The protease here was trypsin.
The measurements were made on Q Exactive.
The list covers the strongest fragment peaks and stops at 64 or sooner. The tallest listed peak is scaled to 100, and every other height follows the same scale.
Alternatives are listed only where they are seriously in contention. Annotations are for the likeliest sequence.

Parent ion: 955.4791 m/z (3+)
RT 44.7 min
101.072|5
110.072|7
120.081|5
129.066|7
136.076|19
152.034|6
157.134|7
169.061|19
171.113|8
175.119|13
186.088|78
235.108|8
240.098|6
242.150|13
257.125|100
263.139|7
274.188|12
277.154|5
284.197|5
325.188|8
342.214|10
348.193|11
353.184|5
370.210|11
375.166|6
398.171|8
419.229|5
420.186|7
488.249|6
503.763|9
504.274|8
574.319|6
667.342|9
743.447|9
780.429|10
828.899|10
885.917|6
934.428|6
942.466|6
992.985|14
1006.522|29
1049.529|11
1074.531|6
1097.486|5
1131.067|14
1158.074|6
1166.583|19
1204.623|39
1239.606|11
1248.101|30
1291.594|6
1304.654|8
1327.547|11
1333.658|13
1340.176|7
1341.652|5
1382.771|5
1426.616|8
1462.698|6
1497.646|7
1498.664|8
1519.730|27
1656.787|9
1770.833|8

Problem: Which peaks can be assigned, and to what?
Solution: 175.119 is y1 +R | 274.188 is y2 +V | 504.274 is y4 +TE | 667.342 is y5 +Y | 780.429 is y6 +L | 1006.522 is y8 +PE | 503.763 is y8++ | 1204.623 is y10 +PT | 1333.658 is y11 +E | 1462.698 is y12 +E | 1519.730 is y13 +G | 1656.787 is y14 +H | 828.899 is y14++ | 1770.833 is y15 +N | 885.917 is y15++ | 942.466 is y16++ +L | 992.985 is y17++ +T | 1049.529 is y18++ +I | 1131.067 is y19++ +Y | 1166.583 is y20++ +A | 1248.101 is y21++ +Y | 1304.654 is y22++ +I | 1340.176 is y23++ +A | 186.088 is b2 +GQ | 257.125 is b3 +A | 370.210 is b4 +I | 1158.074 is y20-NH3++ | 1239.606 is y21-NH3++ | 169.061 is b2-NH3 | 240.098 is b3-NH3 | 353.184 is b4-NH3 | 342.214 is a4 | 235.108 is int. YA | 277.154 is int. IY | 348.193 is int. AIY | 398.171 is int. YAY | 419.229 is int. AIYA | 101.072 is imm(Q) | 110.072 is imm(H) | 136.076 is imm(Y)

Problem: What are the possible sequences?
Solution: GQAIYAYITLNHGEEPTPELYTEVR - confident
Probably mixed in: GLLQAVDDYC[+71.0371]ADAQLDK, charge 2, m/z 954.96; its peaks: 171.113 is b2 | 284.197 is b3 | 574.319 is y5 | 934.428 is y8 | 1327.547 is y11 | 1426.616 is y12 | 1497.646 is y13